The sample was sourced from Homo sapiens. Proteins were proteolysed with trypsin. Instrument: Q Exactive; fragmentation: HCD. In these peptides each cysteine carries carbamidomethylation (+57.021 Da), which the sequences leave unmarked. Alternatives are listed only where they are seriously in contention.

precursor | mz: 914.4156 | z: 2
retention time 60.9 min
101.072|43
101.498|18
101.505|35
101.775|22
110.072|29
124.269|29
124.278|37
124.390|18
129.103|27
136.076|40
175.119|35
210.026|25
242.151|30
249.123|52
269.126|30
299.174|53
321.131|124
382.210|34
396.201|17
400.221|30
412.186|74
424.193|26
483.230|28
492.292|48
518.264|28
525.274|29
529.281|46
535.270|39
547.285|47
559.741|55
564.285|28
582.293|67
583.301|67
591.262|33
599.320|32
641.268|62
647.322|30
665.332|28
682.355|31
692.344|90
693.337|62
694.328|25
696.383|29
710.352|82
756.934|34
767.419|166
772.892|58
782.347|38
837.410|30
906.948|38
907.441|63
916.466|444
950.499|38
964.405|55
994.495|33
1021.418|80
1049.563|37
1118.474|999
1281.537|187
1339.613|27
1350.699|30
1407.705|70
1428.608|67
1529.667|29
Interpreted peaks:
- 175.119: y1
- 535.270: y4
- 964.405: y8
- 1021.418: y9
- 1118.474: y10
- 559.741: y10 2+
- 1281.537: y11
- 641.268: y11 2+
- 1428.608: y12
- 1529.667: y13
- 299.174: b3
- 400.221: b4
- 547.285: b5
- 710.352: b6
- 382.210: b4-H2O
- 529.281: b5-H2O
- 692.344: b6-H2O
- 682.355: a6
- 249.123: int TF
- 412.186: int TFY
- 101.072: Q immonium
- 136.076: Y immonium
Best candidate: LGQTFYPGPGCDSLCR - 99%
Calculated monoisotopic mass: 1826.8080 Da
Precursor error: +4.7 ppm
Cleavages seen: 8 of 15
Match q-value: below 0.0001
Protein's organism: Homo sapiens
Precursor neutral mass: 1826.817 Da
Termini: one end was not made by the enzyme
Residues the ladder does not order: L1-Q3, P9-D12, S13-C15